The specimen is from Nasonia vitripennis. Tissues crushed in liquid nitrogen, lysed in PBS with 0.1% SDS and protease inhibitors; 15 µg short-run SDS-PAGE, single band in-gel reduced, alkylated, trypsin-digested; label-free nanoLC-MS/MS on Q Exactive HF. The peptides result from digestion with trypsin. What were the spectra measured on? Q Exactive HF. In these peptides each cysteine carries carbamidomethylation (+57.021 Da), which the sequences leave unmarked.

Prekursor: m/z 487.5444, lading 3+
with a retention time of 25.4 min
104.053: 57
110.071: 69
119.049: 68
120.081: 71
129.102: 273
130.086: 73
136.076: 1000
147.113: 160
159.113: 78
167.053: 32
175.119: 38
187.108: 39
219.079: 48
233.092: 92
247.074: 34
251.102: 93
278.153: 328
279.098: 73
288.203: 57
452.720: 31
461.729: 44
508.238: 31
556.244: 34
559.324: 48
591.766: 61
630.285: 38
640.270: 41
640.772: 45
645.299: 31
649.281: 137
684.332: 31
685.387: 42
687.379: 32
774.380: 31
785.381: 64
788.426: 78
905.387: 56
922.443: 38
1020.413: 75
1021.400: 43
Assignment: YDMEHTKYDMK (confident, 99%)
Formula: C63H93N15O21S2
Error: +0.1 ppm
Share of listed intensity explained: 76%
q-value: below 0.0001
From protein: Uncharacterized protein (A0A7M7TCF4)
Protein positions: 25-35
Observed mass: 1459.611 Da
Assignments:
147.11: y1
278.15: y2
556.24: y4
684.33: y5
785.38: y6
922.44: y7
461.73: y7++
591.77: y9++
649.28: y10++
279.10: b2
905.39: b7
129.10: y1-H2O
130.09: y1-NH3
452.72: y7-H2O++
640.27: y10-H2O++
640.77: y10-NH3++
251.10: a2
219.08: int DM-CO
247.07: int DM
508.24: int TKYD
104.05: immonium M
110.07: immonium H
136.08: immonium Y